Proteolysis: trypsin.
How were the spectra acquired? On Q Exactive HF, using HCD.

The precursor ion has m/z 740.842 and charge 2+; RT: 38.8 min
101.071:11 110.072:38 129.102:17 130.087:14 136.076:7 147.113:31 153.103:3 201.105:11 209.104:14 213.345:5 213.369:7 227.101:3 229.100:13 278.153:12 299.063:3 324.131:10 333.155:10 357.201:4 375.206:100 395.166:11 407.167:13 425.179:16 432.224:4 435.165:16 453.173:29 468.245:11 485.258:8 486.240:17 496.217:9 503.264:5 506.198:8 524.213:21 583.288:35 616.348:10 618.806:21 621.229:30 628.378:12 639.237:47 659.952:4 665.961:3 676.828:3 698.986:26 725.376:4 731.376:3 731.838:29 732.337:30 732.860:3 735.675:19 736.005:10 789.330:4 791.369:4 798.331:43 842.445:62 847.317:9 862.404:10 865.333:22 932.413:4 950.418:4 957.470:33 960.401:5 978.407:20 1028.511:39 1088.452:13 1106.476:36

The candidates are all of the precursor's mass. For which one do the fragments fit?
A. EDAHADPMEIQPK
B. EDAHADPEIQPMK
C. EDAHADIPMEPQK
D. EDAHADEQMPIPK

(B)
Matched b and y ion counts: 9 for A, 15 for B, 9 for C and 10 for D.

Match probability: 99%
Fragment matches: 101.071 immonium Q, 110.072 immonium H, 129.102 y1-H2O, 130.087 y1-NH3, 147.113 y1, 201.105 PM-CO internal, 209.104 AH internal, 227.101 PE internal, 229.100 PM internal, 278.153 y2, 324.131 DAH internal, 375.206 y3, 395.166 DAHA internal, 425.179 a4, 435.165 b4-H2O, 453.173 b4, 468.245 PEIQ internal, 485.258 y4-H2O, 486.240 y4-NH3, 496.217 a5, 503.264 y4, 506.198 b5-H2O, 524.213 b5, 583.288 y10^2, 616.348 y5, 618.806 y11^2, 621.229 b6-H2O, 639.237 b6, 731.838 precursor-H2O^2, 732.337 precursor-H2O^2 M+1, 842.445 y7, 847.317 b8-H2O, 865.333 b8, 957.470 y8, 960.401 b9-H2O, 1028.511 y9, 1106.476 b10